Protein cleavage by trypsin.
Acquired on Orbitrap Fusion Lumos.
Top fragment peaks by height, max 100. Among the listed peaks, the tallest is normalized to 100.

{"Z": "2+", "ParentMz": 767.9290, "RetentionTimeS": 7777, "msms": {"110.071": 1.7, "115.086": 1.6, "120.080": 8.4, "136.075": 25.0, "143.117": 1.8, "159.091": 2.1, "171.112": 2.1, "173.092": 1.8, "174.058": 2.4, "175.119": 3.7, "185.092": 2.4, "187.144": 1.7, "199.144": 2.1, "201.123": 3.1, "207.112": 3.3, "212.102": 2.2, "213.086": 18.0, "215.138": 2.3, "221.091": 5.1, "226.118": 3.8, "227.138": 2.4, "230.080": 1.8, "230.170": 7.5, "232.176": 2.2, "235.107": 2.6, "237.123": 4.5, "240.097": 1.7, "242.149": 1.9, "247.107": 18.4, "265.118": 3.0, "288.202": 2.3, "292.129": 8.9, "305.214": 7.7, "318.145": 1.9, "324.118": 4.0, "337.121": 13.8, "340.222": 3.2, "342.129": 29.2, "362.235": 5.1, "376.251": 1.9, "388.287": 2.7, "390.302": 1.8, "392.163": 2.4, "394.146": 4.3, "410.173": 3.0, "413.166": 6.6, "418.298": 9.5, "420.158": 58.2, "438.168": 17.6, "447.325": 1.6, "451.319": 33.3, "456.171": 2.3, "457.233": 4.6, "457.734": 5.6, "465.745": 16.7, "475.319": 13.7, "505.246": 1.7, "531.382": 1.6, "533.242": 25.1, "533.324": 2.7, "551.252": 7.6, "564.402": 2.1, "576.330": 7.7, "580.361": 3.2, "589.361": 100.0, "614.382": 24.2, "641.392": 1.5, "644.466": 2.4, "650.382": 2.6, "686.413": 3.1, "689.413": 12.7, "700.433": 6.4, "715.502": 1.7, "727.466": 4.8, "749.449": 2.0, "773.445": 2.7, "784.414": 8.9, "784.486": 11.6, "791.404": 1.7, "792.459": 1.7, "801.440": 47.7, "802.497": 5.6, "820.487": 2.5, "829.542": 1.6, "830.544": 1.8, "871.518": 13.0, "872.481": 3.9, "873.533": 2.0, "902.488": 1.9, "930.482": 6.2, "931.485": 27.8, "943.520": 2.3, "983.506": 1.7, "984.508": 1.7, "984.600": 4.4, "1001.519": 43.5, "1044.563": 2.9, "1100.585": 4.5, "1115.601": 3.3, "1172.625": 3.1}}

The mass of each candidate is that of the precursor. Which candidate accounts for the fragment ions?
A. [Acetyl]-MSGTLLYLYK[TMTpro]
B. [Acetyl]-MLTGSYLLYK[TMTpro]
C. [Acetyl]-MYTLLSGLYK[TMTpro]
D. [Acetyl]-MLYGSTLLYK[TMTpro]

Answer: C, [Acetyl]-MYTLLSGLYK[TMTpro]. b and y ion matches: 4 for A, 4 for B, 10 for C and 4 for D.

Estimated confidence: almost certain
Ion assignments:
451.319 y(1)
614.382 y(2)
727.466 y(3)
784.486 y(4)
871.518 y(5)
984.600 y(6)
174.058 b(1)
337.121 b(2)
438.168 b(3)
551.252 b(4)
420.158 b(3)-H2O
533.242 b(4)-H2O
410.173 a(3)
136.075 Imm-Y
305.214 tag ion